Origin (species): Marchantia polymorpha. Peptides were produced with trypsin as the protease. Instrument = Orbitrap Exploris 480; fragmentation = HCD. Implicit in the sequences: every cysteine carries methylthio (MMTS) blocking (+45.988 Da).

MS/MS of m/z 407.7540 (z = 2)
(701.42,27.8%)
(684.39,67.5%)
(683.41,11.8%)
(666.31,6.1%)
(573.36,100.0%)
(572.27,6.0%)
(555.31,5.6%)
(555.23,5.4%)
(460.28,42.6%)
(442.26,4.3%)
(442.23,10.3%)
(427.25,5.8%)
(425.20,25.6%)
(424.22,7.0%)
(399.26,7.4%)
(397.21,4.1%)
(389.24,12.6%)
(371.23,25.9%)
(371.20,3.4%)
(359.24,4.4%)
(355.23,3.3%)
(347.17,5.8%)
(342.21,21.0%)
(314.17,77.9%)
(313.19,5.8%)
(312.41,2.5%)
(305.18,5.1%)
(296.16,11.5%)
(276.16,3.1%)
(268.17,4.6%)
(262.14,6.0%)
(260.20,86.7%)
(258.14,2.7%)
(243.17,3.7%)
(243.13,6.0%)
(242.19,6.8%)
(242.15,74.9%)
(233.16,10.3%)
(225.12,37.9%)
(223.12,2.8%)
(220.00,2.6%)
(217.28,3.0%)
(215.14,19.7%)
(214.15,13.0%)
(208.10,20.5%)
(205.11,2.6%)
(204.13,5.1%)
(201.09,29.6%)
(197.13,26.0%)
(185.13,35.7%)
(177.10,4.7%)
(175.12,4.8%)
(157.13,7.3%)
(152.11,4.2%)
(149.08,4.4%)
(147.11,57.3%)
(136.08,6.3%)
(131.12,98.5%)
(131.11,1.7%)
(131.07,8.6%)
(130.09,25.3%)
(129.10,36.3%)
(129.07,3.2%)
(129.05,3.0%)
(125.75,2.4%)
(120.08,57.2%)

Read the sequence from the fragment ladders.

The precursor appears at m/z 407.7540 with charge 2+; its neutral mass is 813.493 Da.

y-ion ladder, read starting at the C-terminus, from H2O plus a proton (19.018):
y1 147.11: +128.09 = K
y2 260.20: +113.09 = L/I
y3 389.24: +129.04 = E
y4 460.28: +71.04 = A
y5 573.36: +113.08 = L/I
y6 701.42: +128.06 = Q
Spacing between the final y ion and MH+: 113.08 = L/I

Series: b; read from: N-terminus; start: a proton (1.007):
b2 242.15: +241.14 = a gap (could be L/I + Q, in either order)
b3 355.23: +113.08 = L/I
b5 555.31: +200.08 = a gap (could be A + E, in either order)
From: last b ion; to: whole peptide (MH+ - H2O); difference: 241.18 = a gap (could be K + L/I, in either order)

So the match is LQLAEIK, and its mass works out to 813.496 Da. These steps cannot tell L from I.

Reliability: secure
Identified fragments:
y1: 147.11
y2: 260.20
y3: 389.24
y4: 460.28
y5: 573.36
y6: 701.42
b2: 242.15
b3: 355.23
b5: 555.31
y1-H2O: 129.10
y1-NH3: 130.09
y2-H2O: 242.19
y2-NH3: 243.17
y3-H2O: 371.23
y4-H2O: 442.26
y6-H2O: 683.41
y6-NH3: 684.39
y6-H2O^2+: 342.21
b2-NH3: 225.12
a2: 214.15
int. LA-CO: 157.13
int. LA: 185.13
int. AE: 201.09
int. EI-CO: 215.14
int. EI: 243.13
int. LAE-H2O: 296.16
int. QLA: 313.19
int. LAE: 314.17
int. LAEI: 427.25
int. QLAE: 442.23